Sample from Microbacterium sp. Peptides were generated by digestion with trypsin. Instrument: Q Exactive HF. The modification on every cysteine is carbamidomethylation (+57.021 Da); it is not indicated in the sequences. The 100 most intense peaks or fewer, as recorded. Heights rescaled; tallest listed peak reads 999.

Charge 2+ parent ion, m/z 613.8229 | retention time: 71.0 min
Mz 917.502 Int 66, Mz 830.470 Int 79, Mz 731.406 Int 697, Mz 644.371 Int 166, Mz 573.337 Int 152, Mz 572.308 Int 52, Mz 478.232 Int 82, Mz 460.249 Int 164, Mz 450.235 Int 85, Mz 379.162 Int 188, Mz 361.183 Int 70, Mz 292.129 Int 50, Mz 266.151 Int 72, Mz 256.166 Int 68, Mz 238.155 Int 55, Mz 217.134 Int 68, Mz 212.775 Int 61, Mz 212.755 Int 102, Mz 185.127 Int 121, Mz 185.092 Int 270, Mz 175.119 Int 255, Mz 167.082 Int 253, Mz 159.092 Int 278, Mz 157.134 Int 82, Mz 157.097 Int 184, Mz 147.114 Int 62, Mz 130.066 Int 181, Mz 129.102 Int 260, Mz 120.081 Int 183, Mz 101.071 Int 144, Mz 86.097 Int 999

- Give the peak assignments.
  y1 +R (175.119), y3 +AD (361.183), y4 +V (460.249), y5 +I (573.337), y6 +A (644.371), y7 +S (731.406), y8 +V (830.470), y9 +S (917.502), b3-H2O (292.129), b4-H2O (379.162), b5-H2O (478.232), a2 (185.092), internal AI-CO (157.134), internal AI (185.127), immonium L/I (86.097), immonium Q (101.071)

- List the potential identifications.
  (pyro)-QTPSVSAIVADR
Reliability: 0.99

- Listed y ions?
  y1, y3, y4, y5, y6, y7, y8 and y9.

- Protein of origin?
  Ketoacyl-ACP synthase III (NMQ05_08235, A0ACD4BAV6, Microbacterium maritypicum), residues 97 to 108 (shared; other genes: 2).